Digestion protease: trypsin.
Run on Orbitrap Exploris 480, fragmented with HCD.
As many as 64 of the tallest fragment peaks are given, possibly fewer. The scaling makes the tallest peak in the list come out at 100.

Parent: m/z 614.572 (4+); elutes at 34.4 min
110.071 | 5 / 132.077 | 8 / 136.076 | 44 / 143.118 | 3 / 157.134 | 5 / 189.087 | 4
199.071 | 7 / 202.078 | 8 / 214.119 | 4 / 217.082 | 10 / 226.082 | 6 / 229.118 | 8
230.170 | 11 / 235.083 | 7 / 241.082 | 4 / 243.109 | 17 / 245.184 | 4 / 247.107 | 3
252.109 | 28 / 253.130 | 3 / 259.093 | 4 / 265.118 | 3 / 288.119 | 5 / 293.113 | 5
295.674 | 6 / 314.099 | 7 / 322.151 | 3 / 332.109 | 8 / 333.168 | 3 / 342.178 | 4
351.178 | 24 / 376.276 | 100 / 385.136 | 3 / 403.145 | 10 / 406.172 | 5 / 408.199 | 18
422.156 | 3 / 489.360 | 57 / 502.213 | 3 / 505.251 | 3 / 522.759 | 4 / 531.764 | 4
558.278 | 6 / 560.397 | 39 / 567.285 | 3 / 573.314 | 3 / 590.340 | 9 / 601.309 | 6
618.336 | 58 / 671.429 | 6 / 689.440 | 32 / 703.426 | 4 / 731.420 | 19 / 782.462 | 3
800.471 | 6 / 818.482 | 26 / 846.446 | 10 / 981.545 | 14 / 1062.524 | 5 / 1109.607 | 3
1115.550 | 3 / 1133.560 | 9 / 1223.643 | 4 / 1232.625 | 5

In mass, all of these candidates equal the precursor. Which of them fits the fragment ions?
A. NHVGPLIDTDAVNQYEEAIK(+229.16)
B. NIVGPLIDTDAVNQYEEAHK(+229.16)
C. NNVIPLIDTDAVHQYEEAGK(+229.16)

The answer is NHVGPLIDTDAVNQYEEAIK(+229.16), option A. Matched b and y fragment ions: 22 for A, 3 for B and 1 for C.

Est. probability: 99%
Fragment matches:
ion	m/z
H immonium	110.071
Y immonium	136.076
int. DT-28	189.087
int. DT-18	199.071
int. VN	214.119
int. DT	217.082
int. ID	229.118
cleaved tag	230.170
b2-17	235.083
int. EE-18	241.082
int. NQ	243.109
y2^2	245.184
b2	252.109
b5^2	253.130
int. EE	259.093
int. YE-28	265.118
int. TDA	288.119
int. YE	293.113
int. DTD-18	314.099
int. DTD	332.109
b3-18	333.168
int. VNQ	342.178
b3	351.178
y1	376.276
int. DTDA	403.145
int. NQY	406.172
b4	408.199
int. YEE	422.156
y2	489.360
b5	505.251
b10-18^2	522.759
b10^2	531.764
b11-18^2	558.278
y3	560.397
b11^2	567.285
a6	590.340
b6-17	601.309
b6	618.336
y4-18	671.429
y4	689.440
a7	703.426
b7	731.420
y5-18	800.471
y5	818.482
b8	846.446
y6	981.545
b10	1062.524
y7	1109.607
b11-18	1115.550
b11	1133.560
y8	1223.643
b12	1232.625